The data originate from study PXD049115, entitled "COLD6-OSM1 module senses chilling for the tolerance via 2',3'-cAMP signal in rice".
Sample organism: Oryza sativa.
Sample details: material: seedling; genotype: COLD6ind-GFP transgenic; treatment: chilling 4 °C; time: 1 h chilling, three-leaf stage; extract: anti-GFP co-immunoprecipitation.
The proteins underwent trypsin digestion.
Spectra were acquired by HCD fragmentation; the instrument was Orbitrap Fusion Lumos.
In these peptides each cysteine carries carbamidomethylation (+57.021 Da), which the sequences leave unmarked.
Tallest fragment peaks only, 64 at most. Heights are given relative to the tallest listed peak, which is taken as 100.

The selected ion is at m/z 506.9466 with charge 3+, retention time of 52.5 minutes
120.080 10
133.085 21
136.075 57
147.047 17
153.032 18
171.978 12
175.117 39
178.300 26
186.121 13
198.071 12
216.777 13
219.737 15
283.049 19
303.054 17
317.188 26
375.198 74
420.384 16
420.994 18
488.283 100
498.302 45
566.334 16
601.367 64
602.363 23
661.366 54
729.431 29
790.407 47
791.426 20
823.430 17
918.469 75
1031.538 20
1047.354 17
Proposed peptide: IRDLYEQIIAER
Probability correct: 0.99
Mods: none
Calculated mass: 1517.8202 Da
Mass error: -1.5 ppm
Matched intensity: 64%
Bonds covered: 7 of 11
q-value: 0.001
Protein: Phosphoribulokinase (Os02g0698000, Q6Z8F4)
Protein's organism: Oryza sativa
Order not fixed by the main ion series: I1-L4, A10-E11
Peak assignments:
m/z 136.075: imm(Y)
m/z 175.117: y1
m/z 375.198: y3
m/z 488.283: y4
m/z 498.302: b4
m/z 601.367: y5
m/z 661.366: b5
m/z 729.431: y6
m/z 790.407: b6
m/z 918.469: b7
m/z 1031.538: b8